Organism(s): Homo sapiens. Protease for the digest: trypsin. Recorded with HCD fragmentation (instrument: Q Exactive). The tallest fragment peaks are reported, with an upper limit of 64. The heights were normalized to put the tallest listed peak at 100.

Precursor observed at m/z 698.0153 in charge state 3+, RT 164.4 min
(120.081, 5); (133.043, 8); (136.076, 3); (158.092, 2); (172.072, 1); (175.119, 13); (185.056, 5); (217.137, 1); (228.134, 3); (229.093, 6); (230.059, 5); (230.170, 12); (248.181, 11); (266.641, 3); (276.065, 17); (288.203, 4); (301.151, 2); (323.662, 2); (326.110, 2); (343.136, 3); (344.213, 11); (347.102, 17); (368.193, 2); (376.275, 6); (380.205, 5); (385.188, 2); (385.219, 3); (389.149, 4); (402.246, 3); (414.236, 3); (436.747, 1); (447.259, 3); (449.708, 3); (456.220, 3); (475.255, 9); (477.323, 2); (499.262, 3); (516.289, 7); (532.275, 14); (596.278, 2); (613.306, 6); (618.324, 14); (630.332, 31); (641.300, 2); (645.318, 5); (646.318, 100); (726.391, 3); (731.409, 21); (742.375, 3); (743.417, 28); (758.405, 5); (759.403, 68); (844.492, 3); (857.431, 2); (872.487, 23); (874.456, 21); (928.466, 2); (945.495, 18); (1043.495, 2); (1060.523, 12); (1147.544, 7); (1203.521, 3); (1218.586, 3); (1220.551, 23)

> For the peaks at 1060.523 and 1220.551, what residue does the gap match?
Gap of 160.028 observed, consistent with residue mass 160.031 for cysteine (C) with carbamidomethylation.

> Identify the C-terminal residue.
Arginine, R.

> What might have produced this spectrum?
#1 (tmt)-NMGNLIC(cam)DAMINNNLR, 0.99

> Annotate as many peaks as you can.
133.043,imm. C(cam)
158.092,y1-NH3
172.072,int(GN)
175.119,y1
228.134,int(NL)
229.093,int(NN)
230.170,tag ion
276.065,int(C(cam)D)
288.203,y2
343.136,int(NNN)
344.213,b1
347.102,int(C(cam)DA)
385.219,y3-NH3
389.149,int(IC(cam)D)
402.246,y3
447.259,a2
456.220,int(INNN)
475.255,b2
499.262,y4-NH3
516.289,y4
532.275,b3
613.306,y5-NH3
618.324,a4
630.332,y5
646.318,b4
726.391,y6-NH3
731.409,a5
742.375,b5-NH3
743.417,y6
759.403,b5
844.492,a6
857.431,y7-NH3
872.487,b6
874.456,y7
928.466,y8-NH3
945.495,y8
1043.495,y9-NH3
1060.523,y9
1147.544,b8
1203.521,y10-NH3
1218.586,b9
1220.551,y10

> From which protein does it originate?
5'-nucleotidase (NT5E, P21589), residues 359 to 374.

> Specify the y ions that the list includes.
y1, y2, y3, y4, y5, y6, y7, y8, y9 and y10.

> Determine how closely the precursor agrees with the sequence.
Computed m/z 698.0148, giving +0.7 ppm error.

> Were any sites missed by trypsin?
No, none.